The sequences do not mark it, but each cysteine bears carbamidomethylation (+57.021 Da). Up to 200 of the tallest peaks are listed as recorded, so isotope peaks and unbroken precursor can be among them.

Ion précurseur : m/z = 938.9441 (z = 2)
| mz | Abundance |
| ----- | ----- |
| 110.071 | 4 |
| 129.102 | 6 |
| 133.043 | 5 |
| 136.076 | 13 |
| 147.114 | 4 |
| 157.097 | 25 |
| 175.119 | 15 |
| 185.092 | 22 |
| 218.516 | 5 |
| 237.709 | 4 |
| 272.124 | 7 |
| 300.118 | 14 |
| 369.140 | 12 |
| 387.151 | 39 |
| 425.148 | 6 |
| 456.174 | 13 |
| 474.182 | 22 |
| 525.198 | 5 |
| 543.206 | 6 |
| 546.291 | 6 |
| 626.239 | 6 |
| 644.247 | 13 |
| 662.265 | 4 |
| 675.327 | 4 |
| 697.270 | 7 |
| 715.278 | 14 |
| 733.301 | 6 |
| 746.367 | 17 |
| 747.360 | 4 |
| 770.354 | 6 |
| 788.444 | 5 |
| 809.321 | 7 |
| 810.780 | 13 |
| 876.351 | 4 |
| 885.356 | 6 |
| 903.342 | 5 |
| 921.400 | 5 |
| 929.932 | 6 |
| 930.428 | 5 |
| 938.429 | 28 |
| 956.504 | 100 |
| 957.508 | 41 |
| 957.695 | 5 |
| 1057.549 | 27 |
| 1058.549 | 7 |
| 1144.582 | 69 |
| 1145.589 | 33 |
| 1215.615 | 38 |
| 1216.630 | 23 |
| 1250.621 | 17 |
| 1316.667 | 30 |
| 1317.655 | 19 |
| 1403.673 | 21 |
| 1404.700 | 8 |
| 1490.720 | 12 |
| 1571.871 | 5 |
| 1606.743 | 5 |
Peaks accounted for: 175.12 y1 | 546.29 y4 | 675.33 y5 | 746.37 y6 | 956.50 y8 | 1057.55 y9 | 1144.58 y10 | 1215.62 y11 | 1316.67 y12 | 1490.72 y14 | 185.09 b2 | 272.12 b3 | 387.15 b4 | 474.18 b5 | 662.27 b7 | 733.30 b8 | 369.14 b4-H2O | 456.17 b5-H2O | 543.21 b6-H2O | 644.25 b7-H2O | 157.10 a2 | 929.93 precursor-H2O++ | 300.12 internal PSD | 930.43 precursor-H2O++ M+1 | 957.51 y8 M+1 | 1058.55 y9 M+1 | 1145.59 y10 M+1
Best hit: SPSDSSTASTPIAEQ(deam)IER
Est. probability: 95%
PTMs: deamidation on Q15; Chemical formula: C76H125N21O34; Share of listed intensity explained: 69%; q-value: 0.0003; Source protein: Drebrin (Dbn1, Q9QXS6); Location: 385-402; Species: Mus musculus; Order not fixed by the main ion series: S1-P2, P11-I12, Q15-E17

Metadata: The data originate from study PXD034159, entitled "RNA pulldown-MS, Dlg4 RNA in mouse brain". Sample: Mus musculus. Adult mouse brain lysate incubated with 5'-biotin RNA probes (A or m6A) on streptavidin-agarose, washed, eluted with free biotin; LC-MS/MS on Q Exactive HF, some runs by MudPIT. Recorded for this sample: material: brain lysate; extract: RNA pulldown eluate (biotin elution). Digestion was done with trypsin. The mass spectrometer was Q Exactive HF.